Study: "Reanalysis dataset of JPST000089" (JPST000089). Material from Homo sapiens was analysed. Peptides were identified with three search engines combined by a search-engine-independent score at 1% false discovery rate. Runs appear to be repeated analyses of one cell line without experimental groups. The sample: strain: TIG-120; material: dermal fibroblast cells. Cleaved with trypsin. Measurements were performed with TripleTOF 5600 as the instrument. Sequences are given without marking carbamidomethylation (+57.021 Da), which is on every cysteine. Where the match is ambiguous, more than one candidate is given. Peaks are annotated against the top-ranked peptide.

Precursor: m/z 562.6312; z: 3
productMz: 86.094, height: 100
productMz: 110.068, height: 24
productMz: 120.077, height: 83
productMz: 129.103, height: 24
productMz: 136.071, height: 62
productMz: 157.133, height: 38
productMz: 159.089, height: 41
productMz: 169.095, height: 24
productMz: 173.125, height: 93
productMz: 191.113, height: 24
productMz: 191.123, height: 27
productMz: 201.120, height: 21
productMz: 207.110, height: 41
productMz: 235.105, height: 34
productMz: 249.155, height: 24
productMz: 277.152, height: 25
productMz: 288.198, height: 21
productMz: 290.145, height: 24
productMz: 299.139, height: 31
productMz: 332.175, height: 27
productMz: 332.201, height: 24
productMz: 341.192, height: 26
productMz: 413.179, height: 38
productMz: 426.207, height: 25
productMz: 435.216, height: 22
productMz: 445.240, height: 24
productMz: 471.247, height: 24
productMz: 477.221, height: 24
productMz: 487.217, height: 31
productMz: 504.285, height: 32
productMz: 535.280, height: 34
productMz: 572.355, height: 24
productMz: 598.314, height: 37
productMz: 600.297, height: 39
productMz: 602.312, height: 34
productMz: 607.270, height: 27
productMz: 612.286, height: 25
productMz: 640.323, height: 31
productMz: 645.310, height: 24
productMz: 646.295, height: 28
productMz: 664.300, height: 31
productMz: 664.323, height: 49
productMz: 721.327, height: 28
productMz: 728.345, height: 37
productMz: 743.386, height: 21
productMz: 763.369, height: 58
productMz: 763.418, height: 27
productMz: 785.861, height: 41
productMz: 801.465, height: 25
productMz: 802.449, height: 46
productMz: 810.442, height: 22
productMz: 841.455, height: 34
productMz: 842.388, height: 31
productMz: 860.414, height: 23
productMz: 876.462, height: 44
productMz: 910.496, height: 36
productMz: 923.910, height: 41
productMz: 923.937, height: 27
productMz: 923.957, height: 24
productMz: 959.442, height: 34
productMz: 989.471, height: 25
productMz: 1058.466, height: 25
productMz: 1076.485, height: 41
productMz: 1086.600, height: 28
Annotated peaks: 288.198 y2+, 535.280 y4+, 664.300 y5+, 763.369 y6+, 876.462 y7+, 1086.600 y9+, 487.217 b5+, 600.297 b6+, 810.442 b8+, 646.295 y5-H2O+, 86.094 immonium L/I
Putative IDs:
  DSGQVIPLIVESCIR: confident, 99%
Modified residues: only the fixed ones
Theoretical neutral mass: 1684.8818 Da
Mass error: -5.9 ppm
Backbone bonds with an ion: 7 of 14
Protein match: SLIT-ROBO Rho GTPase-activating protein 1 (SRGAP1, Q7Z6B7)
Protein's organism: Homo sapiens
Residues whose order the peaks leave open: D1-V5, P7-L8, S12-C13, I14-R15